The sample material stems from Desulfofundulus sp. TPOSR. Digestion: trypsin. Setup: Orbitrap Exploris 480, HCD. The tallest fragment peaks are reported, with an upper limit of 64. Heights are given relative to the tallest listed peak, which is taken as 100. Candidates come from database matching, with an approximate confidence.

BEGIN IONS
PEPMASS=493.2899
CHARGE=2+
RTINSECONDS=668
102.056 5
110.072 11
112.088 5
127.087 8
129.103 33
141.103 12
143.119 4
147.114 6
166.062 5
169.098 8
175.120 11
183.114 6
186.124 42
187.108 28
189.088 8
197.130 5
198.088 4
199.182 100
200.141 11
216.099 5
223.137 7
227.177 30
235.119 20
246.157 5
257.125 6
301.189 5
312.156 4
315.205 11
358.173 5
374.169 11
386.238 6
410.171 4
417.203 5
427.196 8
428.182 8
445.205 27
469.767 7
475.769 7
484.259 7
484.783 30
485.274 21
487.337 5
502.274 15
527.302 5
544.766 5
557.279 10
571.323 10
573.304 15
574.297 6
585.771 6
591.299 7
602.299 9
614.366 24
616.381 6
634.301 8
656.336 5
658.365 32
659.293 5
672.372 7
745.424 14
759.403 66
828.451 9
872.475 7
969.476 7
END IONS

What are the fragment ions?
187.108: y2
315.205: y3
386.238: y4
571.323: y6
672.372: y7
759.403: y8
227.177: b2
169.098: y2-H2O
199.182: a2
257.125: internal GQA
358.173: internal TGQA
374.169: internal STGQ

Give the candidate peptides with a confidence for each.
LISTGQAKPA, 99%

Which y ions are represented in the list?
y2, y3, y4, y6, y7 and y8.

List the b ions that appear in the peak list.
b2.

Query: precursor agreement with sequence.
Taking 493.2875 as the calculated m/z, the error equals +4.9 ppm.